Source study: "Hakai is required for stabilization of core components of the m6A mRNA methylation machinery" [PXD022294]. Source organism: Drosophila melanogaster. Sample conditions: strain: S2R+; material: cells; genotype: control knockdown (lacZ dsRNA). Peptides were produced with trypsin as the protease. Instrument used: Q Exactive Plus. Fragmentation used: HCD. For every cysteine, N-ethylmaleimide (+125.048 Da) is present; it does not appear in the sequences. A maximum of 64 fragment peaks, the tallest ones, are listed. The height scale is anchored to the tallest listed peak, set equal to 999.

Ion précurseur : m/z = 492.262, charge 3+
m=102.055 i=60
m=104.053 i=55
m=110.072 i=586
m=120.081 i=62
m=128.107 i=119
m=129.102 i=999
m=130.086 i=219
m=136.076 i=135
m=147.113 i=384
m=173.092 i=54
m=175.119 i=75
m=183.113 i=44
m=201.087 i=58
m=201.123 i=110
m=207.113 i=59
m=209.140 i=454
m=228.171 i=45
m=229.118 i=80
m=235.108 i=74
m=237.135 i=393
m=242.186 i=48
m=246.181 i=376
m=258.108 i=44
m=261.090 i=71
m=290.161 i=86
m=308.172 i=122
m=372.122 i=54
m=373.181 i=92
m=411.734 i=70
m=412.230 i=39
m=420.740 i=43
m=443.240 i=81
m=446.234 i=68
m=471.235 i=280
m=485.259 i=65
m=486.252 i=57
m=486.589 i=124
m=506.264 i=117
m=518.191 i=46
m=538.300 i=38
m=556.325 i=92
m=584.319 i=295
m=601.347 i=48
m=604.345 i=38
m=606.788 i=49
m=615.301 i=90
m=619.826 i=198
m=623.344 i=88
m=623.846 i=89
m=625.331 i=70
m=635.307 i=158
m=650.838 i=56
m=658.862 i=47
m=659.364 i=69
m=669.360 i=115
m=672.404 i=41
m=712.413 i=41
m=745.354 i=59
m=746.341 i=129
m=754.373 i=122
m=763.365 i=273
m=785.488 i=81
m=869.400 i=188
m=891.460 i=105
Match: HVAYLKQEMEVK
Match probability: 99%
Modified residues: none | Molecular formula: C66H107N17O19S | Matched intensity: 82% | Bond coverage: 10 of 11 | Neutral mass: 1473.764 Da
Marked peaks: 102.055 immonium E, 104.053 immonium M, 110.072 immonium H, 129.102 y1-H2O, 130.086 y1-NH3, 136.076 immonium Y, 147.113 y1, 201.123 internal-EV-CO, 207.113 internal-AY-CO, 209.140 a2, 228.171 y2-H2O, 229.118 internal-EV, 235.108 internal-AY, 237.135 b2, 242.186 internal-LK, 246.181 y2, 258.108 internal-QE, 261.090 internal-EM, 290.161 b3-H2O, 308.172 b3, 373.181 y6-H2O^2+, 411.734 b7-H2O^2+, 412.230 b7-NH3^2+, 420.740 b7^2+, 443.240 a4, 446.234 y7^2+, 471.235 b4, 485.259 b8^2+, 486.589 precursor-NH3^3+, 506.264 y4, 518.191 internal-QEME, 556.325 a5, 584.319 b5, 606.788 b10-NH3^2+, 615.301 b10^2+, 619.826 y10^2+, 635.307 y5, 669.360 y11^2+, 712.413 b6, 745.354 y6-H2O, 746.341 y6-NH3, 763.365 y6, 891.460 y7